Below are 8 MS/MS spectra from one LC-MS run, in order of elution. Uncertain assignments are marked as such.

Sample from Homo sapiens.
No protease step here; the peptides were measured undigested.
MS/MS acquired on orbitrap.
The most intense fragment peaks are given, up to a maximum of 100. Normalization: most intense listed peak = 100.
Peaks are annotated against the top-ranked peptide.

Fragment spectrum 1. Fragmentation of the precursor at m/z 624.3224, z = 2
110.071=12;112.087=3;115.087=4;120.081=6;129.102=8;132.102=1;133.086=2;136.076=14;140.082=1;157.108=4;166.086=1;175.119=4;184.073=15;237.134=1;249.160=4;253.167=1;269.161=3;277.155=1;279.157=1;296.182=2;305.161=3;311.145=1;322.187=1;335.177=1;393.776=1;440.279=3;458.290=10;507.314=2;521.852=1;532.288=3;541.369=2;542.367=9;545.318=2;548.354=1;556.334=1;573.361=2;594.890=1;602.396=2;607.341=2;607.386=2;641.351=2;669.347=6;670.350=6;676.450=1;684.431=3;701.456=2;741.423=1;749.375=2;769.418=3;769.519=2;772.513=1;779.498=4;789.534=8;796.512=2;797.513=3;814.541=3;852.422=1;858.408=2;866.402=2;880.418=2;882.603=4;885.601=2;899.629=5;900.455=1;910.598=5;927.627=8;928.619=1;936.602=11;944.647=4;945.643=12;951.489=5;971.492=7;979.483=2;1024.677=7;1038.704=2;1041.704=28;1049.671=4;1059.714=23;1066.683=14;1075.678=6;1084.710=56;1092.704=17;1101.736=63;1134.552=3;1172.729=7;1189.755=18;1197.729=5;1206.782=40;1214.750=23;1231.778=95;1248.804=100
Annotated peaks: 132.102 [y1 +I]; 269.161 [y2 +H]; 900.455 [y7]; 971.492 [y8 +A]; 1134.552 [y9 +Y]; 277.155 [b2 +IY]; 749.375 [b6]; 880.418 [b7 +M]; 979.483 [b8 +V]; 249.160 [a2]; 852.422 [a7]; 951.489 [a8]; 110.071 [imm H]; 112.087 [imm R-NH3]; 136.076 [imm Y]
Rank 1: IYANMRMVHI 90%
Further peaks fit a co-eluting peptide: RRFLKLLRF/2 at m/z 624.91, with 166.086 [y1]; 322.187 [y2]; 548.354 [y4]; 573.361 [b4]; 676.450 [y5]; 701.456 [b5]; 789.534 [y6]; 814.541 [b6]; 927.627 [b7]; 936.602 [y7]; 1092.704 [y8]

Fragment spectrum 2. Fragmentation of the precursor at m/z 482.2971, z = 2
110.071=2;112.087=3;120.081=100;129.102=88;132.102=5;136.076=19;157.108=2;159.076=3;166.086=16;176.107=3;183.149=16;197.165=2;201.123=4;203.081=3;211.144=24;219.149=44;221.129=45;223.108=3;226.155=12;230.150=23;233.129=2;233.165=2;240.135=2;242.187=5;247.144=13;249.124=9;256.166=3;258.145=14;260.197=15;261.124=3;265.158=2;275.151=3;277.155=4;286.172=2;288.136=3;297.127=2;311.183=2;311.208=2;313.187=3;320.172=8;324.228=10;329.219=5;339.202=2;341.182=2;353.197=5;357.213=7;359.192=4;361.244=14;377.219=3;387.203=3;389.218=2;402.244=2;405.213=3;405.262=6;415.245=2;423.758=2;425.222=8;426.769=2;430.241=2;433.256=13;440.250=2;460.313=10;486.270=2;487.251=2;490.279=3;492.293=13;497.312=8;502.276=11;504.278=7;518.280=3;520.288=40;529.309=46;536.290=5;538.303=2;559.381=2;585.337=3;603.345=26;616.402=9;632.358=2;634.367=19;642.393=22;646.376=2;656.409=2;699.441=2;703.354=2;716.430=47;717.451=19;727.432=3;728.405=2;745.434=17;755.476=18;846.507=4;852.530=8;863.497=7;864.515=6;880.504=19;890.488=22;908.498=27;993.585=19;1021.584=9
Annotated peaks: 132.102 [y1 +L]; 260.197 [y2 +K]; 361.244 [y3 +T]; 460.313 [y4 +V]; 559.381 [y5 +V]; 616.402 [y6 +G]; 717.451 [y7 +T]; 864.515 [y8 +F]; 247.144 [b2 +VF]; 405.213 [b4 +TG]; 504.278 [b5 +V]; 603.345 [b6 +V]; 242.187 [y2-H2O]; 699.441 [y7-H2O]; 846.507 [y8-H2O]; 423.758 [y8-H2O²⁺]; 387.203 [b4-H2O]; 486.270 [b5-H2O]; 585.337 [b6-H2O]; 219.149 [a2]; 377.219 [a4]; 240.135 [int. TGV-H2O]; 256.166 [int. GVV]; 258.145 [int. TGV]; 311.208 [int. VTK-H2O]; 329.219 [int. VTK]; 357.213 [int. TGVV]; 120.081 [imm F]
Rank 1: VFTGVVTKL 99%
Further peaks fit a co-eluting peptide: RYLSPKYIKMF/3 at m/z 482.60, with 166.086 [y1]; 297.127 [y2]; 320.172 [b2]; 425.222 [y3]; 433.256 [b3]; 520.288 [b4]; 538.303 [y4]; 745.434 [b6]; 908.498 [b7]; 1021.584 [b8]

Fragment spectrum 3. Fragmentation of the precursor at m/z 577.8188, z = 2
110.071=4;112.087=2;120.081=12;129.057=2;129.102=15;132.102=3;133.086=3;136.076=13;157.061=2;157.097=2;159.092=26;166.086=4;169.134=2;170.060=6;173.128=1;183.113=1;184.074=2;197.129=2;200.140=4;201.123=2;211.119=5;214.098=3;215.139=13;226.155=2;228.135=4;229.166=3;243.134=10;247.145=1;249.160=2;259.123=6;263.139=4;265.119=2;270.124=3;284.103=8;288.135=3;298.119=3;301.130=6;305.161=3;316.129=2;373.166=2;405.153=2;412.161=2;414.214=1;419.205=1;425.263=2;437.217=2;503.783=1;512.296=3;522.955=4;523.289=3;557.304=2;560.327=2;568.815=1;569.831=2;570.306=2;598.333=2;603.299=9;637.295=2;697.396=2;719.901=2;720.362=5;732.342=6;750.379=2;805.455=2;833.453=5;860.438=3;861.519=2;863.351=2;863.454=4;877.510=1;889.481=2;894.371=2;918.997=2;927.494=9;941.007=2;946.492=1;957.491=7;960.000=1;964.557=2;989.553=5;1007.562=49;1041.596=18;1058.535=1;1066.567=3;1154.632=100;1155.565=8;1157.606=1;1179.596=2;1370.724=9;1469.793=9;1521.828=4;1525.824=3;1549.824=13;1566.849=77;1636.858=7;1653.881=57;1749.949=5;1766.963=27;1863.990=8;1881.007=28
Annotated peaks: 166.086 [y1 +F]; 598.333 [y4 +YLR]; 927.494 [y7 +SEL]; 557.304 [b5]; 720.362 [b6 +Y]; 833.453 [b7 +L]; 989.553 [b8 +R]; 305.161 [y2-NH3]; 1066.567 [y8-NH3]; 211.119 [b2-NH3]; 214.098 [b4-NH3²⁺]; 805.455 [a7]; 568.815 [precursor-H2O²⁺]; 1154.632 [precursor]; 112.087 [imm R-NH3]; 120.081 [imm F]; 136.076 [imm Y]
Rank 1: ARSELYLRF 90%

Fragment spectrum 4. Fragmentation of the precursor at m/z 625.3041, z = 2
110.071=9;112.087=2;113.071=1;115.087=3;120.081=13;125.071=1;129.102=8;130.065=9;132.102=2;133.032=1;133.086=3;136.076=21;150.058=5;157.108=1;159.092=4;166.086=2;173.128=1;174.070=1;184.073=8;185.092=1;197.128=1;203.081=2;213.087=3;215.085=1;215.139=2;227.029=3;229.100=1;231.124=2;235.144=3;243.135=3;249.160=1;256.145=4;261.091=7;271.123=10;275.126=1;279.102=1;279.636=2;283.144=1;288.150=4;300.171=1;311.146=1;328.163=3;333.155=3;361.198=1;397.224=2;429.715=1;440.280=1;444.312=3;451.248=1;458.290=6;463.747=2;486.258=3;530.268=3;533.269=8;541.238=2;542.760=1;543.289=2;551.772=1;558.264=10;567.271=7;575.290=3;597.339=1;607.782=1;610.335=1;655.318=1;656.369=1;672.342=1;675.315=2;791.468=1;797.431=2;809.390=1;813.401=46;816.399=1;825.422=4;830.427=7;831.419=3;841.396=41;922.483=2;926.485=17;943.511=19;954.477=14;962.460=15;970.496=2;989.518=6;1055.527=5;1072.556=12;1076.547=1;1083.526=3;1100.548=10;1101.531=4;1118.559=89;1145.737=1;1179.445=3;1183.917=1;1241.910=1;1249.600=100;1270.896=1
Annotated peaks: 150.058 [y1 +M]; 279.102 [y2 +E]; 675.315 [y5 +PWL]; 831.419 [y6 +R]; 962.460 [y7 +M]; 1118.559 [y8 +R]; 288.150 [b2 +MR]; 575.290 [b4 +MR]; 672.342 [b5 +P]; 429.715 [b6²⁺ +W]; 486.258 [b7²⁺ +L]; 1100.548 [b8 +E]; 261.091 [y2-H2O]; 813.401 [y6-H2O]; 1101.531 [y8-NH3]; 271.123 [b2-NH3]; 558.264 [b4-NH3]; 279.636 [b4-NH3²⁺]; 655.318 [b5-NH3]; 328.163 [b5-NH3²⁺]; 841.396 [b6-NH3]; 954.477 [b7-NH3]; 1083.526 [b8-NH3]; 1072.556 [a8]; 1249.600 [precursor]; 215.139 [int. LE-CO]; 243.135 [int. LE]; 300.171 [int. WL]; 397.224 [int. PWL]; 112.087 [imm R-NH3]; 159.092 [imm W]
Rank 1: MRMRPWLEM 99%

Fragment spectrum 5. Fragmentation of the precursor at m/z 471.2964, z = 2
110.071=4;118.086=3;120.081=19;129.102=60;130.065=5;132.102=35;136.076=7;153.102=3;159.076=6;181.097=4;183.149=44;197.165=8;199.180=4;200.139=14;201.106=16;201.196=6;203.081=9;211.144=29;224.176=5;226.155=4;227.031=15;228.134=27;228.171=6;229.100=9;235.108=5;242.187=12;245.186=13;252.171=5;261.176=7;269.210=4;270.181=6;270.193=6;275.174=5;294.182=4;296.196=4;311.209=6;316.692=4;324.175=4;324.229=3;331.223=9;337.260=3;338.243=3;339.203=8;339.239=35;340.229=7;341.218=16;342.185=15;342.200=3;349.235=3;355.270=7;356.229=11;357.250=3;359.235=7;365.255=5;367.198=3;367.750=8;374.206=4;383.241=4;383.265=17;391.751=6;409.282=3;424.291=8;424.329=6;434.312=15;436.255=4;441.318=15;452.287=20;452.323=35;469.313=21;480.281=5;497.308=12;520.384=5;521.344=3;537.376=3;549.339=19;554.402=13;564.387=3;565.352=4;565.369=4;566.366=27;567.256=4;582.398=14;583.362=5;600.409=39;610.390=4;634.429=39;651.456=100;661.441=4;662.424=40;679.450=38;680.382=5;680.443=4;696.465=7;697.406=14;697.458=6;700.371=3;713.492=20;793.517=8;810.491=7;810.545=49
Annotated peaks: 132.102 [y1 +I]; 245.186 [y2 +L]; 600.409 [y5 +KIN]; 713.492 [y6 +I]; 357.250 [y6²⁺]; 810.545 [y7 +P]; 229.100 [b2 +MP]; 342.185 [b3 +I]; 583.362 [b5 +KI]; 697.406 [b6 +N]; 810.491 [b7 +L]; 341.218 [y3-H2O]; 342.200 [y3-NH3]; 696.465 [y6-NH3]; 793.517 [y7-NH3]; 324.175 [b3-H2O]; 565.352 [b5-H2O]; 680.382 [b6-NH3]; 201.106 [a2]; 339.239 [int. PIK]; 355.270 [int. IKI]; 356.229 [int. KIN]; 452.323 [int. PIKI]; 469.313 [int. IKIN]; 566.366 [int. PIKIN]; 679.450 [int. PIKINL]
Rank 1: MPIKINLI 99%

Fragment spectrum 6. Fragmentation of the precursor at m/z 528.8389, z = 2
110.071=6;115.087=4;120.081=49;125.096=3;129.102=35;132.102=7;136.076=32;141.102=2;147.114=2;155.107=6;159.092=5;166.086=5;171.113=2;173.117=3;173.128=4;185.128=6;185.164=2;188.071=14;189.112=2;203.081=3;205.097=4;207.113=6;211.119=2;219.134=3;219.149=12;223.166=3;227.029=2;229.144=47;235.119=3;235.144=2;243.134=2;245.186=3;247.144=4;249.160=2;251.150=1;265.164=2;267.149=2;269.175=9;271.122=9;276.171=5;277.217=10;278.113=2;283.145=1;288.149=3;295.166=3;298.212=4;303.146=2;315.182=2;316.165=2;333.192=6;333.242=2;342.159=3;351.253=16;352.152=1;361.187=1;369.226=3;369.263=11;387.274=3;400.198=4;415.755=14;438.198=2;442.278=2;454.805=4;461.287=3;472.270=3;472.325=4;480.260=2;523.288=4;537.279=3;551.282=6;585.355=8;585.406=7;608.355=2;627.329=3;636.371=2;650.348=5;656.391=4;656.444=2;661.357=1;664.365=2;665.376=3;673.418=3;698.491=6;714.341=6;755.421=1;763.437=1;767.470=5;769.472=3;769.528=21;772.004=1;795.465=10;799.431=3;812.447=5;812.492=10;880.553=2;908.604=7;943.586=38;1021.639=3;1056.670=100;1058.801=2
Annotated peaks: 132.102 [y1 +L]; 245.186 [y2 +L]; 472.325 [y4 +AR]; 585.406 [y5 +L]; 698.491 [y6 +L]; 769.528 [y7 +A]; 288.149 [b2 +MR]; 472.270 [b4 +AL]; 585.355 [b5 +L]; 656.391 [b6 +A]; 812.492 [b7 +R]; 908.604 [y8-NH3]; 454.805 [y8-NH3²⁺]; 271.122 [b2-NH3]; 342.159 [b3-NH3]; 795.465 [b7-NH3]; 1056.670 [precursor]
Rank 1: MRALLARLL 99%

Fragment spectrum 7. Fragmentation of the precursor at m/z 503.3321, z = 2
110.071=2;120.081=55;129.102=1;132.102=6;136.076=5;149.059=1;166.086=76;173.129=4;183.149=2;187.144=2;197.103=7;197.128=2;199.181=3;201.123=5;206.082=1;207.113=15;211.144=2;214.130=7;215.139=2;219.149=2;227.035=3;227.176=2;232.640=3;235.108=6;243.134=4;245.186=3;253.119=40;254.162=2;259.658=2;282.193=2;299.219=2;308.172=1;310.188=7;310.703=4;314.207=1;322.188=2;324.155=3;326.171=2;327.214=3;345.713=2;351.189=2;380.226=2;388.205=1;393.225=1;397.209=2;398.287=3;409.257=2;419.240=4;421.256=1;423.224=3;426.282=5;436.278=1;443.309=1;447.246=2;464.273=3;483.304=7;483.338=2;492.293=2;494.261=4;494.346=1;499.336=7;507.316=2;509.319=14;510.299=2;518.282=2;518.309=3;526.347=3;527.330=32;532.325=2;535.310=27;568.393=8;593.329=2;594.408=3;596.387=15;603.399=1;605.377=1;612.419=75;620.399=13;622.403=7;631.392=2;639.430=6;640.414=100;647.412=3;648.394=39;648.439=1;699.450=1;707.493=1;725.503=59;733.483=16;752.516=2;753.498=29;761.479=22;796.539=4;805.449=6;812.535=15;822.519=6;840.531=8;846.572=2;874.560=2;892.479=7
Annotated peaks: 132.102 [y1 +L]; 245.186 [y2 +L]; 214.130 [b2 +GR]; 351.189 [b3 +H]; 464.273 [b4 +L]; 232.640 [b4²⁺]; 535.310 [b5 +A]; 648.394 [b6 +L]; 761.479 [b7 +L]; 874.560 [b8 +L]; 227.176 [y2-H2O]; 197.103 [b2-NH3]; 447.246 [b4-NH3]; 518.282 [b5-NH3]; 436.278 [a4]; 507.316 [a5]; 620.399 [a6]; 733.483 [a7]; 846.572 [a8]; 110.071 [imm H]
Rank 1: GRHLALLLL 90%
Further peaks fit a co-eluting peptide: GRIVTLISF/2 at m/z 503.31, with 166.086 [y1]; 253.119 [y2]; 327.214 [b3]; 426.282 [b4]; 527.330 [b5]; 640.414 [b6]; 753.498 [b7]; 840.531 [b8]

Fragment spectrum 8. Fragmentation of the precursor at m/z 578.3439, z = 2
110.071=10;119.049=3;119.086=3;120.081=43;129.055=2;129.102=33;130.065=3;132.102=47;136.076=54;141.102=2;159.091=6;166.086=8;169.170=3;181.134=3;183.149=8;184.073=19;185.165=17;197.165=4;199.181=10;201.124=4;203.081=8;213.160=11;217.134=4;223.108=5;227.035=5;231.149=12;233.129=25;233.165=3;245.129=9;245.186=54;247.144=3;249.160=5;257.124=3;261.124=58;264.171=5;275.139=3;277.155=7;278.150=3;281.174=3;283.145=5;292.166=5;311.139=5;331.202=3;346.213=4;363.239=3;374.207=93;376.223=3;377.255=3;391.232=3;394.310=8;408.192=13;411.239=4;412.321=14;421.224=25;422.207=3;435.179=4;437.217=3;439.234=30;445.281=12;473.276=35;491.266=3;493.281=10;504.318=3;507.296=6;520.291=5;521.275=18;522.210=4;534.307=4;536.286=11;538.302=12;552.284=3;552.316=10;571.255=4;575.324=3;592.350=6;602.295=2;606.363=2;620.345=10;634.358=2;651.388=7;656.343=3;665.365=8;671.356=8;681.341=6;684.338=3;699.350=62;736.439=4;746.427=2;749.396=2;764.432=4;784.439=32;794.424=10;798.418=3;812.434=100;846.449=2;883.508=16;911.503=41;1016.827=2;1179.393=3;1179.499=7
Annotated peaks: 132.102 [y1 +I]; 245.186 [y2 +L]; 292.166 [b2 +KY]; 439.234 [b3 +F]; 536.286 [b4 +P]; 699.350 [b5 +Y]; 812.434 [b6 +L]; 911.503 [b7 +V]; 275.139 [b2-NH3]; 421.224 [b3-H2O]; 422.207 [b3-NH3]; 681.341 [b5-H2O]; 794.424 [b6-H2O]; 264.171 [a2]; 411.239 [a3]; 671.356 [a5]; 784.439 [a6]; 883.508 [a7]; 185.165 [int. LV-CO]; 213.160 [int. LV]; 217.134 [int. FP-CO]; 233.129 [int. PY-CO]; 245.129 [int. FP]; 249.160 [int. YL-CO]; 261.124 [int. PY]; 277.155 [int. YL]; 283.145 [int. YF-CO]; 311.139 [int. YF]; 374.207 [int. PYL]; 376.223 [int. YLV]; 408.192 [int. YFP]; 473.276 [int. PYLV]; 521.275 [int. FPYL]; 571.255 [int. YFPY]; 120.081 [imm F]; 136.076 [imm Y]
Rank 1: KYFPYLVLI 75% or KYFPYLVLL 25%
Mass alone cannot separate the I and L versions.